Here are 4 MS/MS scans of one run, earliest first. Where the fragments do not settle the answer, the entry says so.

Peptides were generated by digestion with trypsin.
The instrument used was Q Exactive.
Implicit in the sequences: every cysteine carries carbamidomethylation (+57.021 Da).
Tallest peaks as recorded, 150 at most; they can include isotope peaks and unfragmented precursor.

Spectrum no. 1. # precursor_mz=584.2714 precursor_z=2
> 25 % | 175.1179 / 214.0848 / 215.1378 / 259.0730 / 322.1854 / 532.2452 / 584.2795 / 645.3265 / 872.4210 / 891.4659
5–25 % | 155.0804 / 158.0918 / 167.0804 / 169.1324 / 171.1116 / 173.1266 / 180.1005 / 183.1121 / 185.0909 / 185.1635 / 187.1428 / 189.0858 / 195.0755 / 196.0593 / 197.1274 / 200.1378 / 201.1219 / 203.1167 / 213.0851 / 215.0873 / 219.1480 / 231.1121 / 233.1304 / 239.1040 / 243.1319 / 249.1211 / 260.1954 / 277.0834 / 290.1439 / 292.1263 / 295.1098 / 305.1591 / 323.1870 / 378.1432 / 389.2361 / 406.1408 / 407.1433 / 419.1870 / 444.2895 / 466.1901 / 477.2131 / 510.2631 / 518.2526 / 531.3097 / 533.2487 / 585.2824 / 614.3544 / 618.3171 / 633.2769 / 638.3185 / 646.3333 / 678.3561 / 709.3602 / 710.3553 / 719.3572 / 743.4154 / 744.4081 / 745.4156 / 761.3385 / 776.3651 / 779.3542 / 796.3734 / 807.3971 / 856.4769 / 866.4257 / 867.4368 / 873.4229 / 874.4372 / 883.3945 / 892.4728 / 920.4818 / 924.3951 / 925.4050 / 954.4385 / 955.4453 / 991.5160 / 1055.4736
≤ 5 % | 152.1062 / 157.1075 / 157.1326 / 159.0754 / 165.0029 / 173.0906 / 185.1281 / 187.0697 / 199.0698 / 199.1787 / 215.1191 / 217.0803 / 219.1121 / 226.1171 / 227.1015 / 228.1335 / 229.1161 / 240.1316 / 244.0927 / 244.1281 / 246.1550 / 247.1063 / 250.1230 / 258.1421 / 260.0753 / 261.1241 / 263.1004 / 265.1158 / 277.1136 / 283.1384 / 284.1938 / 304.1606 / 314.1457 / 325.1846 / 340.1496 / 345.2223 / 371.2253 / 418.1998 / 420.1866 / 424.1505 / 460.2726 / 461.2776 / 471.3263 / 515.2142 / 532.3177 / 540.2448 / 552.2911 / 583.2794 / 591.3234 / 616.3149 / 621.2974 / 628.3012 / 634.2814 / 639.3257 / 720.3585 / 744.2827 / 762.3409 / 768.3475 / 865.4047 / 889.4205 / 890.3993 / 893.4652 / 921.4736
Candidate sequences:
- ELYQDVEDR with an M+1 precursor [probable, 90%]
Fragment matches: 175.1179 is y1; 290.1439 is y2; 419.1870 is y3; 518.2526 is y4; 633.2769 is y5; 761.3385 is y6; 924.3951 is y7; 243.1319 is b2; 157.1075 is y1-H2O; 158.0918 is y1-NH3; 215.1378 is a2; 420.1866 is y3 isotope; 634.2814 is y5 isotope; 762.3409 is y6 isotope; 925.4050 is y7 isotope

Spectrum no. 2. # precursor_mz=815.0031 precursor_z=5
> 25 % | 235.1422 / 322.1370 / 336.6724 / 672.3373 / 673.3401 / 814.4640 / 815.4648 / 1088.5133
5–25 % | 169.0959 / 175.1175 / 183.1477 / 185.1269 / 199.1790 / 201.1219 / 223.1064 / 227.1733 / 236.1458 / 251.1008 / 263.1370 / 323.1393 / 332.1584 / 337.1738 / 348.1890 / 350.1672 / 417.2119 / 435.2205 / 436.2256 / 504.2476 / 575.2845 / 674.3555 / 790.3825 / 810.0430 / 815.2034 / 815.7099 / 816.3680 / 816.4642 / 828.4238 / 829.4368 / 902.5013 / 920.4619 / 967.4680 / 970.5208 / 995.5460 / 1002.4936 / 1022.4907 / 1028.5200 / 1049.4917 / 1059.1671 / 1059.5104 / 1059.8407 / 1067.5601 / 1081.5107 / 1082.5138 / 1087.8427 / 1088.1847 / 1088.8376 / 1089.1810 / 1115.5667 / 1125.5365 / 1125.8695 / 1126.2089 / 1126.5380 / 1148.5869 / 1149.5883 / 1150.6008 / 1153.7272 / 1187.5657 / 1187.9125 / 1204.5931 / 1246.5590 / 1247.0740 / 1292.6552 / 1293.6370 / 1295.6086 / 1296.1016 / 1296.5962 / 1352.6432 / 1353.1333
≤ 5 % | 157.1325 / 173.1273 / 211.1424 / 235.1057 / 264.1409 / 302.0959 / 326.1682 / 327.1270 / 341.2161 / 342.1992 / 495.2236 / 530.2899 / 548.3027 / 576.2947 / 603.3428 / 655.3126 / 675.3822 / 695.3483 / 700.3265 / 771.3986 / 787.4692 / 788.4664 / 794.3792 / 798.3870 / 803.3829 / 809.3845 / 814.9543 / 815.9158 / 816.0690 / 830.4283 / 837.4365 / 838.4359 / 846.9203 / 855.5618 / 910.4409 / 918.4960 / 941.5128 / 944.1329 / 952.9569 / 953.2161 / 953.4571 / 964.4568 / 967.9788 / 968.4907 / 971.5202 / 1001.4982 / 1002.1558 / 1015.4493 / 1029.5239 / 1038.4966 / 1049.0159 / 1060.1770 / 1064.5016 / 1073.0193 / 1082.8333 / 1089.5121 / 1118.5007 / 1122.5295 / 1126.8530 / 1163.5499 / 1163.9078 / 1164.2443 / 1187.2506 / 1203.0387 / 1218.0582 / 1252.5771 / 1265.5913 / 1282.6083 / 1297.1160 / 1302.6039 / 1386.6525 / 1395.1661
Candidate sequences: not identified

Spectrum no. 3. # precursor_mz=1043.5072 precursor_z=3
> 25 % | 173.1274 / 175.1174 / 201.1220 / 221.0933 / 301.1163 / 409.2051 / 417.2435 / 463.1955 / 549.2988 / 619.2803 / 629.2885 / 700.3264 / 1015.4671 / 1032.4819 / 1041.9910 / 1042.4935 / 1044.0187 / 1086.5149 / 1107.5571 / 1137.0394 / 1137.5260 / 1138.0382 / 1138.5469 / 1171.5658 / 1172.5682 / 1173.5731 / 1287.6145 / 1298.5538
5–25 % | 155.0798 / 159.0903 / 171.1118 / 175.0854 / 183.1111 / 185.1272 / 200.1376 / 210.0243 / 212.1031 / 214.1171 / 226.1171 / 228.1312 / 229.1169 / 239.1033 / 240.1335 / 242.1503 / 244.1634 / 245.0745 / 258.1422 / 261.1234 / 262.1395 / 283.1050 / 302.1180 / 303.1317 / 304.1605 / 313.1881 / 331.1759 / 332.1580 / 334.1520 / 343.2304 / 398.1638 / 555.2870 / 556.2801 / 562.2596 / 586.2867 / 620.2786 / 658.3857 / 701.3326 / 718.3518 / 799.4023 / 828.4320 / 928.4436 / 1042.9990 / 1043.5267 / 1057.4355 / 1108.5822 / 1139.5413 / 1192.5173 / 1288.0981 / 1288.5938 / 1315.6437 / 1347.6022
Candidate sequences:
- TAWNILEDLDIM(ox)HTPVHHDWRLN(deam)ER [unlikely, 30%]
- TAWNILEDLDIM(ox)HTPVHHDWRLNER with an M+1 precursor [unlikely, 15%]
- GISPSLCYHRIHLENESYSSIEPQRR [unlikely, 15%]
- TAWNILEDLDIMHTPVHHDW(ox)RLNER with an M+1 precursor [unlikely, 5%]
Fragment matches, assuming the first: 175.1174 is y1; 304.1605 is y2; 586.2867 is b5; 828.4320 is b7; 1171.5658 is b10; 155.0798 is b2-H2O; 331.1759 is a3; 159.0903 is Imm-W; 1172.5682 is b10 isotope; 1173.5731 is b10 2nd isotope

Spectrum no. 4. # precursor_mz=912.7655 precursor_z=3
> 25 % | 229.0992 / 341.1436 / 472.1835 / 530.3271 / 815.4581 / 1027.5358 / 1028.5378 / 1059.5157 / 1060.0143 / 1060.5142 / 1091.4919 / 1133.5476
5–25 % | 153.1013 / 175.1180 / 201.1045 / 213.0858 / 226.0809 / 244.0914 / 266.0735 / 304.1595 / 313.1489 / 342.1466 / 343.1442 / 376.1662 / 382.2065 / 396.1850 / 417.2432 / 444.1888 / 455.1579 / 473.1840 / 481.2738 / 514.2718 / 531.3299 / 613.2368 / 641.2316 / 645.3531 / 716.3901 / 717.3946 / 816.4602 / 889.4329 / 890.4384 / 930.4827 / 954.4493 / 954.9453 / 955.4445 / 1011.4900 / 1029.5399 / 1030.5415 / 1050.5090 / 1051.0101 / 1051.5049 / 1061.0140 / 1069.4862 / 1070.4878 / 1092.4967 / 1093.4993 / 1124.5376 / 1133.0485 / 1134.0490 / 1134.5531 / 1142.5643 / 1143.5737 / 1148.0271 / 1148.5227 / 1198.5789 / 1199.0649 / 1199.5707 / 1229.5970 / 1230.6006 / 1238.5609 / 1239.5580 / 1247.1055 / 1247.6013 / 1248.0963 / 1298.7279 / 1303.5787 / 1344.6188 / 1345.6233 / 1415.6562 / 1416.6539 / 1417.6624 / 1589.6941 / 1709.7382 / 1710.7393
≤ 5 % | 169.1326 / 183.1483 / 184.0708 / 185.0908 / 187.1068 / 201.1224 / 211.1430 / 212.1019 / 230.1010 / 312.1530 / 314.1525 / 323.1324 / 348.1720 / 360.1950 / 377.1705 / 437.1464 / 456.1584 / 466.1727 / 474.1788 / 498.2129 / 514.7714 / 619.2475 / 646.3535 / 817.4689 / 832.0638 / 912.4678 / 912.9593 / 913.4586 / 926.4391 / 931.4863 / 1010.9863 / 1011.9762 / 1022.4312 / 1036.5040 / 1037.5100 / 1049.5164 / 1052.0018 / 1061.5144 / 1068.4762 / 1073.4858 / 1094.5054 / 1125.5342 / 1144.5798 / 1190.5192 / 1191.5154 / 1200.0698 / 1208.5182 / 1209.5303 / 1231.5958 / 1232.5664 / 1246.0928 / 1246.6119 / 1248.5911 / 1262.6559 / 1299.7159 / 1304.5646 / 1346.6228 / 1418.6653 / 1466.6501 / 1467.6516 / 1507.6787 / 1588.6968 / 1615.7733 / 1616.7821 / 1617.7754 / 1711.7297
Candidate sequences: no reliable match